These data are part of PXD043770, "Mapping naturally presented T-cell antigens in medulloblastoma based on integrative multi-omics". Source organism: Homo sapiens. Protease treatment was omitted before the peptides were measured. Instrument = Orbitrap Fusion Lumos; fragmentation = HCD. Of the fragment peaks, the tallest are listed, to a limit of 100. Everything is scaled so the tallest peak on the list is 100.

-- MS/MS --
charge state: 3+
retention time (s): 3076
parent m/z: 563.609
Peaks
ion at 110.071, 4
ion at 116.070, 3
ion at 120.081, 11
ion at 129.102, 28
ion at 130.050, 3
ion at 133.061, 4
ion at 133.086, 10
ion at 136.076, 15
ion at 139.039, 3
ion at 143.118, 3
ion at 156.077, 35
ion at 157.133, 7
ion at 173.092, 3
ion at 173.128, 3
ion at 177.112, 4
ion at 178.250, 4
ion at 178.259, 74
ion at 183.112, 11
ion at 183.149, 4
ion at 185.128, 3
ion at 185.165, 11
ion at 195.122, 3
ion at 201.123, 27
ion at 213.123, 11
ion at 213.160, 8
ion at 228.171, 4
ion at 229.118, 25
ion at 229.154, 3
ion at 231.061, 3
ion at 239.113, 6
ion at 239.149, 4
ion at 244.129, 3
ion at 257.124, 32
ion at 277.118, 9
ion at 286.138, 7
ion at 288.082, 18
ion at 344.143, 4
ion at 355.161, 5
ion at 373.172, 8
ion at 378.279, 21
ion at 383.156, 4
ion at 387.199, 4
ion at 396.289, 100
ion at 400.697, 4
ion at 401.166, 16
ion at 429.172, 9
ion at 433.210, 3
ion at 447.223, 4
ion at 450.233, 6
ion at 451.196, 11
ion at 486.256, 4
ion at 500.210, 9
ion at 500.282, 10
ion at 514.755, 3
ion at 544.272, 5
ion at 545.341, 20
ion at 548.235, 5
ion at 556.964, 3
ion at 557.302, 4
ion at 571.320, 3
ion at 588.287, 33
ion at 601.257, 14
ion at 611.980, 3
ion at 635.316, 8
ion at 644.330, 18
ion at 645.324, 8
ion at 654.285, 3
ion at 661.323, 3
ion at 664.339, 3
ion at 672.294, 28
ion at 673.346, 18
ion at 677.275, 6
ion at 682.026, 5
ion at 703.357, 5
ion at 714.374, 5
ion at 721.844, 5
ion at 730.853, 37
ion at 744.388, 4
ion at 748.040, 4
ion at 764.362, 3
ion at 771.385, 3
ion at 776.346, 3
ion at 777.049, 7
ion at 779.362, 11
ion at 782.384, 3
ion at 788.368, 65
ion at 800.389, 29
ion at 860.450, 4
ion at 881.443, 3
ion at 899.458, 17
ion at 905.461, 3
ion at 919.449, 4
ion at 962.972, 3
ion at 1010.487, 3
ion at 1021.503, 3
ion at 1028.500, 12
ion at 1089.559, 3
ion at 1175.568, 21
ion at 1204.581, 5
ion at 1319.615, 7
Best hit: IDDGIFEVKATAGDTH
Match confidence: near certain, 99%
PTMs: none
Calculated monoisotopic mass: 1687.8053 Da
Bonds covered: 14 of 15
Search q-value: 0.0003
Neutral mass: 1687.805 Da
Annotated peaks:
110.071  immonium H
120.081  immonium F
156.077  y(1)+
173.092  internal-AT
201.123  a(2)+
228.171  internal-VK
229.118  b(2)+
231.061  internal-DD
239.113  y(2)-H2O+
244.129  internal-ATA
257.124  y(2)+
277.118  internal-FE
286.138  internal-DGI
288.082  internal-DDG
344.143  b(3)+
373.172  a(4)+
383.156  b(4)-H2O+
400.697  y(8)++
401.166  b(4)+
429.172  y(4)+
433.210  internal-DGIF
447.223  internal-GIFE
450.233  y(9)++
500.210  y(5)+
514.755  y(10)++
588.287  y(11)++
601.257  y(6)+
654.285  y(7)-H2O+
661.323  b(6)+
664.339  y(13)-H2O++
672.294  y(7)+
673.346  y(13)++
721.844  y(14)-H2O++
730.853  y(14)++
779.362  y(15)-H2O++
782.384  y(8)-H2O+
788.368  y(15)++
800.389  y(8)+
881.443  y(9)-H2O+
899.458  y(9)+
1010.487  y(10)-H2O+
1028.500  y(10)+
1175.568  y(11)+